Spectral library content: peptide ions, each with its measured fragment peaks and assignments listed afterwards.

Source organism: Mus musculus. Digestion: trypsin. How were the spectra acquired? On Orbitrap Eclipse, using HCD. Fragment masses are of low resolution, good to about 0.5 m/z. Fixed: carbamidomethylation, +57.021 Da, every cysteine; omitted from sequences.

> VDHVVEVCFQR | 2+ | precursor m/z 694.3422
200.04 15
209.19 15
227.13 21
228.13 15
237.06 19
244.10 18
253.19 18
267.06 43
272.19 18
273.16 25
295.09 22
307.15 41
341.23 20
342.22 16
352.20 64 b3
353.20 27
420.27 25
442.21 15
451.20 29 b4
507.21 30
507.81 25
525.16 25
539.34 19
540.11 15
547.60 17
550.23 21 b5
553.33 22
587.78 42 y9(2+)
629.40 17
645.80 15
659.28 55
660.02 18
662.35 30
677.18 25
680.17 21
684.40 25
685.67 64 precursor-H2O(2+)
686.53 20
696.50 20
763.40 18
787.30 17
789.05 51
813.55 18
814.34 30
830.50 16
834.33 35
838.13 26
839.21 48
898.40 15
902.46 36
915.44 17
937.50 69 y7
938.55 100 b8
939.33 16
942.48 21
943.33 49
1003.58 40
1012.58 26
1013.60 34
1014.72 40
1029.49 24
1030.55 71
1036.52 22 y8
1037.56 46
Confidence in the match: 95%

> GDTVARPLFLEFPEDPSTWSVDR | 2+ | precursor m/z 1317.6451
175.38 9 y1
175.98 2
186.24 1
201.29 1
211.19 1
244.06 1
273.22 3 y2-NH3
274.03 5 b3
288.33 1
300.11 2
310.15 1
342.23 2
355.32 3 b4-H2O
358.11 1
369.17 1
373.33 2 b4
398.66 2
401.21 1
412.14 2
424.00 1
428.10 2
435.31 1
441.25 1
444.12 3 b5
454.15 2
476.18 1
484.18 1
541.42 1
578.44 1
584.24 2
587.30 1
600.23 10 b6
601.18 1 b6 13C
622.22 1
629.17 1
643.18 2
645.17 2
651.07 1
662.16 2
663.21 1
741.31 2
746.27 1
763.30 2
773.39 2
903.09 1
929.53 5
930.51 7 y8-NH3
931.51 3 y8-NH3 13C
941.52 1
947.07 5
947.59 100 y8
948.58 64 y8 13C
949.58 5
951.15 2
991.46 2
1000.38 2
1012.01 2
1027.58 1
1042.45 3 a10
1044.37 2
1045.53 2
1062.62 2 y9
1063.54 2 y9 13C
1069.55 1
Confidence in the match: 99%